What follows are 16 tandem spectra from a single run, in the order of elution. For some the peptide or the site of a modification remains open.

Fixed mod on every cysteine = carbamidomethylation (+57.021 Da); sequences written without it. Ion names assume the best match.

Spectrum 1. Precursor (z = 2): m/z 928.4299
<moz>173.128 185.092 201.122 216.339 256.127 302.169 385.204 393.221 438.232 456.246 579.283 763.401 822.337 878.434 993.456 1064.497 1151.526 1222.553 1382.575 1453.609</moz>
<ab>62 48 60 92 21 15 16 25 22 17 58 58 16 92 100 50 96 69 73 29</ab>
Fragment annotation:
393.22  y(3)
579.28  y(5)
763.40  y(7)
878.43  y(8)
993.46  y(9)
1064.50  y(10)
1151.53  y(11)
1222.55  y(12)
1382.58  y(13)
1453.61  y(14)
201.12  b(2)
302.17  b(3)
385.20  b(4)-H2O
456.25  b(5)-H2O
173.13  a(2)
Candidate sequences:
* SITTACASAN[Deamidated]DAIGEAFR, probability 99%
PTMs: deamidation on N10; Theoretical neutral mass: 1854.8418 Da; Share of listed intensity explained: 80%; Order not fixed by the main ion series: S1-I2, A12-I13, G14-E15, A16-R18

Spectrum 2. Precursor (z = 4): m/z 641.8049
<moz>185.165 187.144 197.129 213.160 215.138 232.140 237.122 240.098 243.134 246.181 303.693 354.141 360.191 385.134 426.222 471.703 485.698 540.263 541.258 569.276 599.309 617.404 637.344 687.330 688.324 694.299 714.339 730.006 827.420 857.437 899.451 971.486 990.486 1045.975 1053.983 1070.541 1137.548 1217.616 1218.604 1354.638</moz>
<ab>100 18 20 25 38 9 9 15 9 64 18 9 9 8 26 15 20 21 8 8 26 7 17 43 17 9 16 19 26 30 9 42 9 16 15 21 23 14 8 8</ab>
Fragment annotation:
232.14  y(2)
426.22  y(4)
540.26  y(5)
687.33  y(6)
857.44  y(8)
971.49  y(9)
1070.54  y(10)
1217.62  y(11)
215.14  b(2)
197.13  b(2)-H2O
360.19  b(3)-H2O
187.14  a(2)
385.13  internal PN[Deamidated]GD
Candidate sequences:
* LTYPN[Deamidated]GDVYEGHFVNGIFNGHGR, probability 80%
* LTYPNGDVYEGHFVNGIFNGHGR picked at isotope +1, probability 5%
The 1 Da shift has two readings: isotope or deamidation.

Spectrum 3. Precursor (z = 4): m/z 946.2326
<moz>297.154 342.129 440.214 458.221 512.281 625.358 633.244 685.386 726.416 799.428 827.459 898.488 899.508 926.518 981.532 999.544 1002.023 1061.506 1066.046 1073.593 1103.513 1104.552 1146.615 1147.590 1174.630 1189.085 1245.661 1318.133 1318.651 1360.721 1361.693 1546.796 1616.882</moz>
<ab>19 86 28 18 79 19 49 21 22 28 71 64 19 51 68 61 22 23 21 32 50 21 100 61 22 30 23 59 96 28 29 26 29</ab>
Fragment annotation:
512.28  y(4)
625.36  y(5)
726.42  y(6)
827.46  y(7)
926.52  y(8)
1073.59  y(9)
1174.63  y(10)
1245.66  y(11)
1360.72  y(12)
1616.88  y(15)
1002.02  y(19) 2+
1066.05  y(20) 2+
1147.59  y(21) 2+
1318.13  y(24) 2+
458.22  b(5)
685.39  b(7)
799.43  b(8)
898.49  b(9)
999.54  b(10)
1146.62  b(11)
440.21  b(5)-H2O
981.53  b(10)-H2O
342.13  internal PED
633.24  internal PEDYQ
Candidate sequences:
* AGETVKVNVTFPEDYQSADLAGKDATFVTTIHEVK picked at isotope +1, probability 99%
PTMs: none; Theoretical neutral mass: 3779.8894 Da; Share of listed intensity explained: 77%; Order not fixed by the main ion series: A1-V5, K6-V7, P12-D14, S17-L20, A21-K23, H32-K35

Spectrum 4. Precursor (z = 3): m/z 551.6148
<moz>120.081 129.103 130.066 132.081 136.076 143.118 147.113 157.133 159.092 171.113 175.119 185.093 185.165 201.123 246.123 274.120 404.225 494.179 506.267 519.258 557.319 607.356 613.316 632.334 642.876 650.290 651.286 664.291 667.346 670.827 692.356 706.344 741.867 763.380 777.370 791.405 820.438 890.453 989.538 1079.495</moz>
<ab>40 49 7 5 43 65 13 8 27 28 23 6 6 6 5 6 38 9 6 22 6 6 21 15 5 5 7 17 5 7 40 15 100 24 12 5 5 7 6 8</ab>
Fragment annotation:
175.12  y(1)
404.23  y(4)
519.26  y(5)
632.33  y(6)
763.38  y(7)
989.54  y(9)
613.32  y(11) 2+
670.83  y(12) 2+
706.34  y(13) 2+
741.87  y(14) 2+
791.41  y(15) 2+
171.11  b(2)
664.29  b(7)
777.37  b(8)
890.45  b(9)
143.12  a(2)
Candidate sequences:
* AVAADVDILMIDTAGR + a sodium ion in place of a proton (+21.982 Da) (site open), probability 90%

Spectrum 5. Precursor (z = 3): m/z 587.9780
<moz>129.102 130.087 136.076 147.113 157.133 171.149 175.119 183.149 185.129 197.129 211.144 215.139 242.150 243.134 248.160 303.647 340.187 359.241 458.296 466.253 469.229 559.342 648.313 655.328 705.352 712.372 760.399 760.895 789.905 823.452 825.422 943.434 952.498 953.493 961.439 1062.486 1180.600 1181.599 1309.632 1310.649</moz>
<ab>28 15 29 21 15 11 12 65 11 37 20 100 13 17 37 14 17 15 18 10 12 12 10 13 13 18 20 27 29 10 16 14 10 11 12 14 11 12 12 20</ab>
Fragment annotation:
147.11  y(1)
248.16  y(2)
458.30  y(4)
559.34  y(5)
823.45  y(7)
952.50  y(8)
1180.60  y(10)
1309.63  y(11)
655.33  y(11) 2+
760.40  y(13) 2+
243.13  b(2)
340.19  b(3)
129.10  y(1)-H2O
130.09  y(1)-NH3
215.14  a(2)
469.23  internal PLEE
760.90  y(13) 2+ M+1
953.49  y(8) M+1
1181.60  y(10) M+1
Candidate sequences:
* ELPLEEVEIETPITK with a sodium ion in place of a proton (+21.982 Da) (unlocalised), probability 90%

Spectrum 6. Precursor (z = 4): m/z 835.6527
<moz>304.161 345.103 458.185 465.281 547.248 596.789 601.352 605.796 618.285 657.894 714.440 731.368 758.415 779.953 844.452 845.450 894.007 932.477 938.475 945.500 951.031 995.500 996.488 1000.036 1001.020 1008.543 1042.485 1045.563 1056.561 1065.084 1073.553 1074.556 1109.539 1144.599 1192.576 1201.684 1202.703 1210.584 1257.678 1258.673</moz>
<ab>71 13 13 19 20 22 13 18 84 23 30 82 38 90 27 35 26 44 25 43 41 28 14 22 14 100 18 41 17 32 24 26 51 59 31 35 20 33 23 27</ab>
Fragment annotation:
304.16  y(2)
547.25  y(4)
618.29  y(5)
731.37  y(6)
844.45  y(7)
945.50  y(8)
1073.55  y(9)
1144.60  y(10)
1257.68  y(11)
845.45  y(7) M+1
1074.56  y(9) M+1
1258.67  y(11) M+1
Candidate sequences:
* LTSDAQTGHQMTYQEFDKIAQTLIAQDER picked at isotope +1, probability 75%
* LTSDAQ[Deamidated]TGHQMTYQEFDKIAQTLIAQDER, probability 5%
* LTSDAQTGHQ[Deamidated]MTYQEFDKIAQTLIAQDER, probability 5%

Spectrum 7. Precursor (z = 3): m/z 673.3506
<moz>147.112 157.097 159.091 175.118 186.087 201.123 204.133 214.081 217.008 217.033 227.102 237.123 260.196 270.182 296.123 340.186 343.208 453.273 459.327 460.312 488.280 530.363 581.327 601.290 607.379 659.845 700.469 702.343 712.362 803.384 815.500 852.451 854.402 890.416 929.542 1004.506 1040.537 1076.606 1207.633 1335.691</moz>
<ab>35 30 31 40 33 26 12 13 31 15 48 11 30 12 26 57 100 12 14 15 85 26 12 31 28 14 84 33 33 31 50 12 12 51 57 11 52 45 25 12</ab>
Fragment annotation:
147.11  y(1)
260.20  y(2)
460.31  y(4)
607.38  y(5)
1040.54  y(9)
157.10  b(2)
270.18  b(3)
Candidate sequences:
* GVIYTDNTLSTNMFSILK picked at isotope +1, probability 90%
PTMs: none; Theoretical neutral mass: 2016.0238 Da; Share of listed intensity explained: 16%; Order not fixed by the main ion series: G1-V2, Y4-L9, S10-M13, S15-I16

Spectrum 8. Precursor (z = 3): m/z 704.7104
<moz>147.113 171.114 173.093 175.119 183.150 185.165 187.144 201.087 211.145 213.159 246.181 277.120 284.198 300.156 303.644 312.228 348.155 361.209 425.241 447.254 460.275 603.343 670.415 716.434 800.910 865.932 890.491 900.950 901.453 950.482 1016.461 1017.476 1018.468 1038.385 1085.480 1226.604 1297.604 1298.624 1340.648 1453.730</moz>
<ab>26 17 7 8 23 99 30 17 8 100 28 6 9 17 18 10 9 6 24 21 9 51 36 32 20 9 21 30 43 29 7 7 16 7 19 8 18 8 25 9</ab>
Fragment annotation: nothing assigned
Candidate sequences: no peptide assigned

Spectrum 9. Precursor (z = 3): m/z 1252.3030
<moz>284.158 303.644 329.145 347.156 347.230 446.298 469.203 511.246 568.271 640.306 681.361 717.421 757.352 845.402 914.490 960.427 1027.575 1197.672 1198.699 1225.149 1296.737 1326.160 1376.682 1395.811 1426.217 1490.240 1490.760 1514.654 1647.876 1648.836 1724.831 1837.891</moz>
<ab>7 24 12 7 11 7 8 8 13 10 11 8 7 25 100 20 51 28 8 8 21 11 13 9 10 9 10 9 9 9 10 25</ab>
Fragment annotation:
347.23  y(3)
446.30  y(4)
914.49  y(8)
1027.58  y(9)
1197.67  y(11)
1296.74  y(12)
1395.81  y(13)
1647.88  y(15)
1225.15  y(22) 2+
1326.16  y(24) 2+
1376.68  y(25) 2+
1426.22  y(26) 2+
1490.76  y(27) 2+
284.16  b(3)-H2O
347.16  internal STSA
469.20  internal PENQ
568.27  internal PENQV
Candidate sequences:
* ISTSASEVEVTSDESTIEQ[Deamidated]IDHVVAVLPENQVLSK, probability 60%
* ISTSASEVEVTSDESTIEQIDHVVAVLPENQVLSK picked at isotope +1, probability 15%
The 1 Da shift has two readings: isotope or deamidation.

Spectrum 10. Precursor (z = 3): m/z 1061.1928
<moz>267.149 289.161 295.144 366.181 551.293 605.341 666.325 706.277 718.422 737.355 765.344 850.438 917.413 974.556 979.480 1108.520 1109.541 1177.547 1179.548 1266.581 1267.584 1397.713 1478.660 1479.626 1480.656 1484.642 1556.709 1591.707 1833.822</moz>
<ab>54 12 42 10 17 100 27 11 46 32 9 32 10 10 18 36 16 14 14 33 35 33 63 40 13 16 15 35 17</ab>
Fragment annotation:
605.34  y(5)
718.42  y(6)
1177.55  y(10)
295.14  b(2)
366.18  b(3)
706.28  b(6)-NH3
1108.52  b(20)-H2O 2+
267.15  a(2)
Candidate sequences:
* FFAENNLEAVLVNKLGEDDDNDIPAYVR picked at isotope +1, probability 85%
PTMs: none; Theoretical neutral mass: 3179.5411 Da; Share of listed intensity explained: 39%; Order not fixed by the main ion series: E4-D18, D19-D22, P24-R28

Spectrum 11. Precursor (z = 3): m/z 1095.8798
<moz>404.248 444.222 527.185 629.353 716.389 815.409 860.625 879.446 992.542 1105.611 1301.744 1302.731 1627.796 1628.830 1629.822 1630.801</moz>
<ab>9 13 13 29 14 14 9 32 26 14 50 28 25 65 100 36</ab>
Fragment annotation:
404.25  y(4)
629.35  y(6)
716.39  y(7)
879.45  y(8)
992.54  y(9)
1105.61  y(10)
1301.74  y(12)
527.19  b(4)
Candidate sequences:
* SEYM[Oxidation]IECPNLVFINEQPVLIYSPQGLSK picked at isotope +1, probability 80%

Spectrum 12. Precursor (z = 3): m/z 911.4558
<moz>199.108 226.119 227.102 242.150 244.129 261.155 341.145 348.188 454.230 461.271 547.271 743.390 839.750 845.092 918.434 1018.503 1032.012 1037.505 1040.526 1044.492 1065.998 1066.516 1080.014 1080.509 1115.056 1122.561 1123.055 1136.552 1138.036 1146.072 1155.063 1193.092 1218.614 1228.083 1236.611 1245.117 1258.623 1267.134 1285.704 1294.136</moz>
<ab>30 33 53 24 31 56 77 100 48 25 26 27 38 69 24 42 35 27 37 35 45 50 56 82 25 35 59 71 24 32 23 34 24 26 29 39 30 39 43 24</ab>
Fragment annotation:
261.16  y(2)
348.19  y(3)
461.27  y(4)
1285.70  y(13)
1040.53  y(19) 2+
1218.61  y(22) 2+
1267.13  y(23) 2+
845.09  y(23) 3+
1066.52  b(10)
244.13  y(2)-NH3
918.43  y(17)-NH3 2+
1032.01  y(19)-NH3 2+
1258.62  y(23)-NH3 2+
1294.14  y(24)-NH3 2+
226.12  internal GAP
242.15  internal GAL
341.15  internal PEN
454.23  internal PENI
Candidate sequences:
* AGAPENIVQWIETPSIANTGALISNK with a calcium ion in place of two protons (+37.947 Da); the site is not settled, probability 40%

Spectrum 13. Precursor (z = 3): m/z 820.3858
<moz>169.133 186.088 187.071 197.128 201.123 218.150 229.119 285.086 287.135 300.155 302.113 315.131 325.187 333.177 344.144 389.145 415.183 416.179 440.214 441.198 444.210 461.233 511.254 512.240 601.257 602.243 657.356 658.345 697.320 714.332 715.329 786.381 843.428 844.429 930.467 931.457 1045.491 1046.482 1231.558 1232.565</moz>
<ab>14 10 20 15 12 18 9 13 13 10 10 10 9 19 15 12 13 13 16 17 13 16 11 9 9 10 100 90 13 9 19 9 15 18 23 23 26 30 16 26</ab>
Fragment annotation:
218.15  y(2)
333.18  y(3)
461.23  y(4)
657.36  y(6)
843.43  y(7)
930.47  y(8)
1045.49  y(9)
1231.56  y(10)
187.07  b(2)
315.13  b(3)
416.18  b(4)
601.26  b(6)
714.33  b(7)
201.12  y(2)-NH3
444.21  y(4)-NH3
697.32  b(7)-NH3
287.14  a(3)
169.13  internal PV-CO
186.09  internal GQ
197.13  internal PV
229.12  internal DL
300.16  internal IAD
302.11  internal WD
325.19  internal PVQ
344.14  internal DLD
389.15  internal WDS
415.18  internal ADLD
440.21  internal PVQD
511.25  internal PVQDA
715.33  b(7) M+1
844.43  y(7) M+1
1232.57  y(10) M+1
Candidate sequences:
* DAQTGQIADLDVWDSWPVQDAK picked at isotope +1, probability 70%
* DAQTGQ[Deamidated]IADLDVWDSWPVQDAK, probability 15%
The 1 Da shift has two readings: isotope or deamidation.

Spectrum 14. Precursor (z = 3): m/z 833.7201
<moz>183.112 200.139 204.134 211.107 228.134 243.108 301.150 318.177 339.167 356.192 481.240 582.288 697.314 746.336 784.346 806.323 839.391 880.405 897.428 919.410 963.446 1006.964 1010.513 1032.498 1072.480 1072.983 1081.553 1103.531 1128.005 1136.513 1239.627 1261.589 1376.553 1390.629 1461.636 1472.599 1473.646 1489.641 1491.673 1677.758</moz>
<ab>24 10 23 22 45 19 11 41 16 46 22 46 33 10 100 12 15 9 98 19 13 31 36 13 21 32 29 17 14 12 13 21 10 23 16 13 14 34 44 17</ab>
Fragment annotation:
204.13  y(2)
318.18  y(3)
481.24  y(4)
582.29  y(5)
697.31  y(6)
784.35  y(7)
897.43  y(8)
1010.51  y(9)
1081.55  y(10)
1239.63  y(12)
1390.63  y(13)
1677.76  y(15)
839.39  y(15) 2+
963.45  y(17) 2+
1006.96  y(18) 2+
1072.48  y(19) 2+
1136.51  y(20) 2+
228.13  b(2)
356.19  b(3)
1489.64  b(13)
301.15  y(3)-NH3
880.41  y(8)-NH3
1128.01  y(20)-NH3 2+
211.11  b(2)-NH3
339.17  b(3)-NH3
1472.60  b(13)-NH3
200.14  a(2)
1461.64  a(13)
243.11  internal NQ
1072.98  y(19) 2+ M+1
Candidate sequences:
* LNQMSTFWTESAAILSDTYNGK, carrying a sodium ion in place of a proton (+21.982 Da) at an undetermined site, probability 90%

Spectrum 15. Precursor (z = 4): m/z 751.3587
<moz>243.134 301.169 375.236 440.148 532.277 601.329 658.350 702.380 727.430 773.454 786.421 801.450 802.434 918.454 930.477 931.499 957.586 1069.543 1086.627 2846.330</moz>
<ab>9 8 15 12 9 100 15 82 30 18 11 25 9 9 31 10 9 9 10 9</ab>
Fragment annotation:
375.24  y(3)
601.33  y(5)
301.17  y(5) 2+
702.38  y(6)
801.45  y(7)
930.48  y(8)
786.42  b(7)
243.13  internal LE
440.15  internal EYM[Oxidation]
Candidate sequences:
* ILTLEESLEFLNDDEYM[Oxidation]EVTPESIR picked at isotope +1, probability 50%
* ILTLEESLEFLN[Deamidated]DDEYM[Oxidation]EVTPESIR, probability 35%
The 1 Da shift has two readings: isotope or deamidation.

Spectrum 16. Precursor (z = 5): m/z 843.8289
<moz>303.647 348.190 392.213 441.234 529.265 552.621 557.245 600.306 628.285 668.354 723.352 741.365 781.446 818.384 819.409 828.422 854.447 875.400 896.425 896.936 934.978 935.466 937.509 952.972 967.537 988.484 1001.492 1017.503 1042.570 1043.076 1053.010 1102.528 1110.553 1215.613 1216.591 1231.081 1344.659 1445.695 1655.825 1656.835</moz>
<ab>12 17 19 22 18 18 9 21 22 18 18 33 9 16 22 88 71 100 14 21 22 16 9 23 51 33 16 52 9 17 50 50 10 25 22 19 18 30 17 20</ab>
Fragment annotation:
392.21  y(4)
529.27  y(5)
600.31  y(6)
818.38  y(8)
875.40  y(9)
988.48  y(10)
1102.53  y(11)
1215.61  y(12)
1344.66  y(13)
1445.70  y(14)
723.35  y(14) 2+
1655.83  y(16)
828.42  y(16) 2+
552.62  y(16) 3+
934.98  y(19) 2+
557.25  b(5)
628.29  b(6)
741.37  b(7)
854.45  b(8)
967.54  b(9)
896.43  b(16) 2+
952.97  b(17) 2+
1017.50  b(18) 2+
1053.01  b(19) 2+
1231.08  b(23) 2+
819.41  y(16)-H2O 2+
441.23  internal PITE
668.35  internal PITELN
1656.84  y(16) M+1
Candidate sequences:
* FGNTHALILFETPQEALEAIEGGVPITELNIGSMAHSTGK with a sodium ion in place of a proton (+21.982 Da) (unlocalised), probability 90%

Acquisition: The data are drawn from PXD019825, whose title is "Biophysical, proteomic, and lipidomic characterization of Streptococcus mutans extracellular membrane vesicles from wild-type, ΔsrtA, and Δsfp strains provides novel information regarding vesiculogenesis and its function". organism=Streptococcus mutans serotype C. Streptococcus mutans wild type and deletion mutants of sortase A and the 4'-phosphopantetheinyl transferase Sfp were compared. These runs are the proteomes of cytoplasmic membrane preparations from each strain. The design tests how the gene deletions change the membrane proteome. Sample conditions: material: cytoplasmic membrane; medium: Terleckyj defined medium; genotype: srtA deletion. The proteins were cleaved with trypsin. For these measurements the instrument was Q Exactive HF.